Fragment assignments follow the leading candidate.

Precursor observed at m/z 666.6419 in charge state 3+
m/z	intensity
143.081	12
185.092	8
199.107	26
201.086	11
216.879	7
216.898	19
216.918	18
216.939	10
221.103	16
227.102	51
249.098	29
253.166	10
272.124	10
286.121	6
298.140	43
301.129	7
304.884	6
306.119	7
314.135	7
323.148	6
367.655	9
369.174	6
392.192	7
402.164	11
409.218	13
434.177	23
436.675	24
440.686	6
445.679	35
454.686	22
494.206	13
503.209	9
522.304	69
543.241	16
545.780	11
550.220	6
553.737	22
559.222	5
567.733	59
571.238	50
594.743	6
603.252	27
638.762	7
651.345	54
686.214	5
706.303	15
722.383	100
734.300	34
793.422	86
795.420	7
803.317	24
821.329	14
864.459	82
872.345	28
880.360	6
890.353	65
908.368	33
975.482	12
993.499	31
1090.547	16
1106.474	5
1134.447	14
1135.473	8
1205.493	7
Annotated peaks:
y3 +RSF 409.218
y4 +I 522.304
y5 +E 651.345
y6 +A 722.383
y7 +A 793.422
y8 +A 864.459
y9 +E 993.499
y10 +P 1090.547
y10++ 545.780
b2 +(pyro)-QH 249.098
b3 +G 306.119
b4 +Q 434.177
b5 +H 571.238
b5++ 286.121
b6 +Y 734.300
b6++ 367.655
b7 +S 821.329
b8 +S 908.368
b8++ 454.686
b9++ +P 503.209
b10 +E 1134.447
b10++ 567.733
b11 +A 1205.493
b11++ 603.252
b12++ +A 638.762
y3-NH3 392.192
y9-H2O 975.482
b7-H2O 803.317
b7-H2O++ 402.164
b8-H2O 890.353
b8-H2O++ 445.679
b9-H2O++ 494.206
b10-NH3++ 559.222
b11-NH3++ 594.743
a2 221.103
a5 543.241
a6 706.303
int. AA 143.081
int. SP 185.092
int. PE-CO 199.107
int. EA 201.086
int. PE 227.102
int. SSP 272.124
int. PEA 298.140
int. HY 301.129
int. SPE 314.135
int. HGQ 323.148
int. PEAA 369.174
Possible sequences:
  (pyro)-QHGQHYSSPEAAAEIRSF	high
Elemental formula: C87H124N26O29; Matched intensity: 87%; Precursor neutral mass: 1996.904 Da

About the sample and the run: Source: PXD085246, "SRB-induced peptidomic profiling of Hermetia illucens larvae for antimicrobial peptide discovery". The sample derives from Hermetia illucens. The study looks for antimicrobial peptides that black soldier fly larvae make when challenged with the sulfate-reducing bacterium Desulfovibrio vulgaris. Fifth-instar larvae injected with D. vulgaris were compared with untreated control larvae by peptidomics, and upregulated peptides were screened as antimicrobial candidates. Whole larvae collected 24 h after injection were ground in liquid nitrogen and lysed in 8 M urea with protease inhibitor, sonicated and centrifuged; peptides were collected by ultrafiltration and analysed by EASY-nLC 1200 nanoLC-MS/MS on a Q Exactive HF-X. Experimental condition: material: whole larvae; time: fifth-instar larvae, 24 h after challenge; treatment: untreated control; extract: 8 M urea lysate, ultrafiltration filtrate (peptides). Protease: none. Peptides were fragmented with HCD and the spectra were recorded on Q Exactive HF-X.